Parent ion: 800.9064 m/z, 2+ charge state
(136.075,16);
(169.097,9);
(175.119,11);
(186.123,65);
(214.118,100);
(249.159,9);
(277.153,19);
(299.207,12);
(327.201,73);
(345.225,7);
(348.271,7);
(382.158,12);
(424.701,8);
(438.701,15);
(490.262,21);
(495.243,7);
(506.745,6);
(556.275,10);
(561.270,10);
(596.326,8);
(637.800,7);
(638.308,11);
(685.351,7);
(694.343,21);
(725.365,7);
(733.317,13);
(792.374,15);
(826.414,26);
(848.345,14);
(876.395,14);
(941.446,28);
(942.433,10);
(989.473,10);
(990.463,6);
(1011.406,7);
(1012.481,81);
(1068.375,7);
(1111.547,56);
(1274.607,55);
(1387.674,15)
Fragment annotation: 175.119 y1 +R; 345.225 y3 +AV; 596.326 y5 +NH; 725.365 y6 +E; 826.414 y7 +T; 941.446 y8 +D; 1012.481 y9 +A; 506.745 y9(2+); 1111.547 y10 +V; 556.275 y10(2+); 1274.607 y11 +Y; 637.800 y11(2+); 1387.674 y12 +L; 694.343 y12(2+); 214.118 b2 +NV; 327.201 b3 +L; 490.262 b4 +Y; 685.351 y12-H2O(2+); 186.123 a2; 299.207 a3; 249.159 int(LY-CO); 277.153 int(LY); 136.075 imm Y; 638.308 y11(2+) iso1
Candidates:
* NVLYVADTENHAVR	almost certain
Modified residues: none
Molecular formula: C69H109N21O23
Theoretical neutral mass: 1599.8005 Da
Mass error: -1.4 ppm
Bonds covered: 10 of 13
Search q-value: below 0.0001
Measured neutral mass: 1599.798 Da
Order taken from the database: N1-V2, N10-H11, A12-V13

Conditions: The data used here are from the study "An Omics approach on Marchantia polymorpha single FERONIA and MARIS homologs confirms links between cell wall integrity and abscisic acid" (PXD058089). The biological material was derived from Marchantia polymorpha. The sample: run type: fraction series; material: thallus with rhizoids; pooled conditions: Tak-1, Tak-2, Mpfer-1, Mpmri-1; extract: strong cation exchange fractionation; fraction: SCX fraction 8. Digestion of the proteins employed trypsin. Spectra were acquired by HCD fragmentation; the instrument was Q Exactive Plus.